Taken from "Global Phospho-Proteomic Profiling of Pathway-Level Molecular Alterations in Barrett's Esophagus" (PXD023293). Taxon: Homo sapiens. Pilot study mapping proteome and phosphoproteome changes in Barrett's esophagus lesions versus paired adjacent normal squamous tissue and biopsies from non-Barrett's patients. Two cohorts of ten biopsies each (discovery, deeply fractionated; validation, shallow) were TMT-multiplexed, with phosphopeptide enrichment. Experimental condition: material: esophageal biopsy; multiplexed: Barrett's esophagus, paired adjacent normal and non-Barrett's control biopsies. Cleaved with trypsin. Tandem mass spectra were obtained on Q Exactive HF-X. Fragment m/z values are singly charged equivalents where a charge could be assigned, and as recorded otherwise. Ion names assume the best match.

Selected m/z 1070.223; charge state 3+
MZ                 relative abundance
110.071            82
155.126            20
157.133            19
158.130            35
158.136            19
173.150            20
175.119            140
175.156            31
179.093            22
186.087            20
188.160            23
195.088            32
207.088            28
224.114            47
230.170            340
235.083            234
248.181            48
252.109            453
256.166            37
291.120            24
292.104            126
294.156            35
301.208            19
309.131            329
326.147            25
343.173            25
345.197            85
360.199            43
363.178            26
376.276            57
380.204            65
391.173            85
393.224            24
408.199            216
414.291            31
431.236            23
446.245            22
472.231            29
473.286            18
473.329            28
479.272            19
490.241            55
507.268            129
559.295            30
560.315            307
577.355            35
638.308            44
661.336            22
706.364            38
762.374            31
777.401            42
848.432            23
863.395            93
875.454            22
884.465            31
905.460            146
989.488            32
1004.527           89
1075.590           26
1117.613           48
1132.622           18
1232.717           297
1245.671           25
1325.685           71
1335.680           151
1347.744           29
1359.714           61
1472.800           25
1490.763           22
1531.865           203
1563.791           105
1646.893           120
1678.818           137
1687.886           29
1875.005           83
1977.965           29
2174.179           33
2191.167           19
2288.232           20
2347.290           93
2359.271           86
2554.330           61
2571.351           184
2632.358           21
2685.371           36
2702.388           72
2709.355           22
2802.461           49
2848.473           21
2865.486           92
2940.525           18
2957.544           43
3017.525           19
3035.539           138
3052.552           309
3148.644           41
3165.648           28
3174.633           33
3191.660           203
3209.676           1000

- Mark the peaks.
  - 110.071: immonium H
- 175.119: y1
- 224.114: a2
- 230.170: cleaved tag
- 235.083: b2-NH3
- 252.109: b2
- 256.166: GVV internal
- 291.120: b3-H2O
- 292.104: b3-NH3
- 294.156: HGV internal
- 309.131: b3
- 343.173: y3-NH3
- 360.199: y3
- 380.204: a4
- 391.173: b4-NH3
- 393.224: HGVV internal
- 408.199: b4
- 431.236: y4
- 479.272: a5
- 490.241: b5-NH3
- 507.268: b5
- 559.295: y6
- 638.308: b6
- 706.364: y7
- 777.401: y8
- 848.432: y9
- 884.465: PDANK[+229.1629]E internal
- 905.460: y10
- 1004.527: y11
- 1117.613: y12
- 1245.671: y13
- 1325.685: b23++
- 1359.714: y14
- 1472.800: y15
- 1687.886: y17
- 2174.179: y19
- 2288.232: y20
- 2359.271: y21
- 2554.330: y23-NH3
- 2571.351: y23
- 2632.358: b23-H2O
- 2685.371: y24-NH3
- 2702.388: y24
- 2940.525: y27-NH3
- 2957.544: y27
- 3017.525: b28-NH3

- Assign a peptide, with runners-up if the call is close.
  NHGVVMPDANK[+229.1629]ENTLNQLVGAAFGAAGQR, probability 99%

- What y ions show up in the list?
  y1, y3, y4, y6, y7, y8, y9, y10, y11, y12, y13, y14, y15, y17, y19, y20, y21, y23, y24 and y27.